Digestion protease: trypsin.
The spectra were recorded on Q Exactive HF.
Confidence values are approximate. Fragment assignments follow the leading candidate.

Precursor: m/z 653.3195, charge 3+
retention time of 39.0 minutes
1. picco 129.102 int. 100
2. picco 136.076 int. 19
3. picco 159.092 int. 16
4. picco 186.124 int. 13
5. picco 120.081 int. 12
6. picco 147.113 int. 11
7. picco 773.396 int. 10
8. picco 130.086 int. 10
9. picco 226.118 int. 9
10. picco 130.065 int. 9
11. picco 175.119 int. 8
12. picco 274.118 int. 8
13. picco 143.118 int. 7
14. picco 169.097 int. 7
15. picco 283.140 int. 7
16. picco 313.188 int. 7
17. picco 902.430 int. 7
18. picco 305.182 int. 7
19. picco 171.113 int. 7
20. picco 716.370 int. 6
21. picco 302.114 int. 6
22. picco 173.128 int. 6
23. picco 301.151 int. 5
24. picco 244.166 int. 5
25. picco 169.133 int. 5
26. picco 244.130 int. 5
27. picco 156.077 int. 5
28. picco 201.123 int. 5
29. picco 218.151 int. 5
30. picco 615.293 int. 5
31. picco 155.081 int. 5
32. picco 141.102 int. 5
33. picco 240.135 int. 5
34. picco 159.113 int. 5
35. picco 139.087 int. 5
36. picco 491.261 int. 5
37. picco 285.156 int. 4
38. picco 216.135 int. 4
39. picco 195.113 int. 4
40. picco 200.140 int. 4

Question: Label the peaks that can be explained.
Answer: 147.11 = y1 +K, 218.15 = y2 +A, 305.18 = y3 +S, 491.26 = y4 +W, 716.37 = y6 +PQ, 773.40 = y7 +G, 902.43 = y8 +E, 186.12 = b2 +GK, 301.15 = b3 +D, 615.29 = b5 +WQ, 129.10 = y1-H2O, 130.09 = y1-NH3, 200.14 = y2-H2O, 201.12 = y2-NH3, 169.10 = b2-NH3, 283.14 = b3-H2O, 313.19 = internal PSK, 159.09 = immonium W

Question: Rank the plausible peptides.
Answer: GKDWQPSKEEGPQWSAK
ID confidence: 0.99

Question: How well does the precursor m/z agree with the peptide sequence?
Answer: The theoretical m/z is 653.3183, which gives an error of +1.9 ppm.

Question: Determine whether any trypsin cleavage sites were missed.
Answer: The number of missed sites is 2: after K2 and K8.